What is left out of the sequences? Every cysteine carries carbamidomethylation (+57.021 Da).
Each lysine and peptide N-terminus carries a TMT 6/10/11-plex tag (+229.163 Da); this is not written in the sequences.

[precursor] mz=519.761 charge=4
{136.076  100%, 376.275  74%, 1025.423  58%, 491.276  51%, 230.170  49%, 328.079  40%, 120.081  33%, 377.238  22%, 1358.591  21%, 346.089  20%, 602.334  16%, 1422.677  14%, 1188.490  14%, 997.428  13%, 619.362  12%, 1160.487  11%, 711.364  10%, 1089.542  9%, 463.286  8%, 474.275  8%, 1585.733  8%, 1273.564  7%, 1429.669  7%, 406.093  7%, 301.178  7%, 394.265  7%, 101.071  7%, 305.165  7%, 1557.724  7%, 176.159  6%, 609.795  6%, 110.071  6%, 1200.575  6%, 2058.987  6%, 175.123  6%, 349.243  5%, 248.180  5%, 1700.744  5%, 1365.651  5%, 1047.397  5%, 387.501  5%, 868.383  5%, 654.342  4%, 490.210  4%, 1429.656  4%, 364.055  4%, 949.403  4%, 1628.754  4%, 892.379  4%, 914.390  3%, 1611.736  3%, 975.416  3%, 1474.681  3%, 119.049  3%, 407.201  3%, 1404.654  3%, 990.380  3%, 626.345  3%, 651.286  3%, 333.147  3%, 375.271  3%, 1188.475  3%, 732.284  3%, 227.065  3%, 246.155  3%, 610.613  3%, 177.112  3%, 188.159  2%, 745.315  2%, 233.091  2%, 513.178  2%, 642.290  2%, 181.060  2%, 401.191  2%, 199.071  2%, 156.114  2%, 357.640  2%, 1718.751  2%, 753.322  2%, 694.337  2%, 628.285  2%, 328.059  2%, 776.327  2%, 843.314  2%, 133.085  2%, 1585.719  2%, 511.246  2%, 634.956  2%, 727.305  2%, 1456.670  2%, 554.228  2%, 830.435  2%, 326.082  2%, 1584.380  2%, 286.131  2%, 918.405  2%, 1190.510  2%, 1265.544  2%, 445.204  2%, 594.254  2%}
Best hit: FNYGFEYLGVQDK plus a potassium ion in place of a proton (+37.956 Da), site not determined
Probability: 90%
Protein's organism: Nematostella vectensis
Precursor neutral mass: 2075.015 Da
Assigned peaks: 136.076 Imm-Y, 376.275 y1, 1025.423 b6, 491.276 b2, 230.170 intact tag, 120.081 Imm-F, 377.238 b1, 1358.591 b9, 602.334 y3-NH3, 1422.677 y10, 1188.490 b7, 997.428 a6, 619.362 y3, 1160.487 a7, 711.364 b4, 463.286 a2, 474.275 y2-NH3, 1585.733 b11, 301.178 y3-H2O^2, 101.071 Imm-Q, 1557.724 a11, 609.795 y8^2, 1200.575 y8-H2O, 349.243 a1, 1700.744 b12, 1365.651 y9, 654.342 b3, 1404.654 y10-H2O, 626.345 a3, 246.155 y2^2, 694.337 b4-NH3

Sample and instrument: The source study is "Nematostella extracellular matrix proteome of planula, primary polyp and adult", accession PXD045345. The sample comes from Nematostella vectensis. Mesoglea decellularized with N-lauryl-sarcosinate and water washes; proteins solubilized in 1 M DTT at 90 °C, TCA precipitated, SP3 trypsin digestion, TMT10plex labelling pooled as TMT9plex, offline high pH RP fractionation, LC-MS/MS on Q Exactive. The proteins underwent trypsin digestion. Acquisition instrument: Q Exactive.